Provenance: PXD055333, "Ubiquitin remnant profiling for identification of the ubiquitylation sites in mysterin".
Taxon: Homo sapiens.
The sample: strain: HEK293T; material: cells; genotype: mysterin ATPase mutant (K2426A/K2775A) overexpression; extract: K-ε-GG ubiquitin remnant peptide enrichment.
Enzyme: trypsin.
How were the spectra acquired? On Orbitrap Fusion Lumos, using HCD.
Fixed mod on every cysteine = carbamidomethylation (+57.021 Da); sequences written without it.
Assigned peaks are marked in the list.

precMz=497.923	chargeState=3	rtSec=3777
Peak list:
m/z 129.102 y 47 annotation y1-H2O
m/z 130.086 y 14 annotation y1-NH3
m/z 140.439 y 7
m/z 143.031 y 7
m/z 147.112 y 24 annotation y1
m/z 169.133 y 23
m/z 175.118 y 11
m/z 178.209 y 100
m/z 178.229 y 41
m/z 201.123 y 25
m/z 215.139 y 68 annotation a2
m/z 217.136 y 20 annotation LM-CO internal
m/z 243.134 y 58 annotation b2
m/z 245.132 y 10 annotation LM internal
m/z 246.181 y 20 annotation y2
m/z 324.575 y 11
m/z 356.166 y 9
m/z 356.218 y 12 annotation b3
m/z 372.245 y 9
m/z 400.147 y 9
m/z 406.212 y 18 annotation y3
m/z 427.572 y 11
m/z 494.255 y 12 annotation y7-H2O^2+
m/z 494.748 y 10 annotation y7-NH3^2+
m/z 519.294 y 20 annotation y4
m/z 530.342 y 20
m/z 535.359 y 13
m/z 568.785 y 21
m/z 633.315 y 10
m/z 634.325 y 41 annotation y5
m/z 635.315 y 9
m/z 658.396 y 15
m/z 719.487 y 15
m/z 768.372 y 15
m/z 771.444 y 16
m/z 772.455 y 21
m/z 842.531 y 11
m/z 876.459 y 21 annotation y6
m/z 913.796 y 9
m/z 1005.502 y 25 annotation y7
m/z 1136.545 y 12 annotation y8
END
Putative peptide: LELMEK[+114.0429]DLCVK
Probability correct: 99%
Mods: a diglycine remnant of ubiquitin on K6
Matched intensity: 50%
Bond coverage: 9 of 10
Protein: FACT complex subunit SSRP1 (SSRP1, Q08945)
Position in protein: 95-105
Taxon: Homo sapiens
Order not shown by the fragments: L1-E2